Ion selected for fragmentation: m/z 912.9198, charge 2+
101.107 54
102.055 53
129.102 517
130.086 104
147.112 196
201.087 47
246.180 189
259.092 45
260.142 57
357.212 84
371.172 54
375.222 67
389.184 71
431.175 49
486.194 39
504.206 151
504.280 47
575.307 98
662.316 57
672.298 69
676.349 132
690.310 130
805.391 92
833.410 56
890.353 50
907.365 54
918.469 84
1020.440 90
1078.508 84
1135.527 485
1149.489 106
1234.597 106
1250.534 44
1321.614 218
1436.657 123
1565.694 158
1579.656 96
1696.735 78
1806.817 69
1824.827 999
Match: KMEDSVGC(cam)LETAEEVK (confident)
PTMs: carbamidomethylation on C8
Molecular formula: C74H125N19O30S2
Precursor error: -1.7 ppm
Matched intensity: 91%
Bonds covered: 14 of 15
From protein: Myosin-9 (MYH9, P35579)
Taxon: Homo sapiens
Observed mass: 1823.825 Da
Peak assignments:
101.11 a(1)
102.06 immonium E
129.10 y(1)-H2O
130.09 y(1)-NH3
147.11 y(1)
201.09 AE internal
246.18 y(2)
259.09 EE internal
260.14 b(2)
357.21 y(3)-H2O
371.17 b(3)-H2O
375.22 y(3)
389.18 b(3)
431.18 EDSV internal
504.21 b(4)
575.31 y(5)
662.32 a(6)
672.30 b(6)-H2O
676.35 y(6)
690.31 b(6)
805.39 y(7)
907.37 b(8)
918.47 y(8)
1020.44 b(9)
1078.51 y(9)
1135.53 y(10)
1149.49 b(10)
1234.60 y(11)
1250.53 b(11)
1436.66 y(13)
1565.69 y(14)
1579.66 b(14)
1696.74 y(15)
1824.83 prec

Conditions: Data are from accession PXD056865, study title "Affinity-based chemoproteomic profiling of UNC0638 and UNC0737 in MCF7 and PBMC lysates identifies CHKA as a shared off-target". organism=Homo sapiens. Affinity-based chemoproteomics was used to find protein targets of the G9a/GLP inhibitor UNC0638 and its inactive control UNC0737. A biotinylated UNC0638 analogue on streptavidin beads enriched binders from MCF7 or PBMC lysates pre-incubated with DMSO, UNC0638 or UNC0737 as competitors. Experimental condition: strain: peripheral blood mononuclear cells; material: whole cell lysate; extract: affinity pull-down on immobilised UNC0965 (biotinylated UNC0638). Proteolysis: trypsin. Instrument of acquisition: Q Exactive. Charge deconvolution was applied to those fragments whose charge was readable.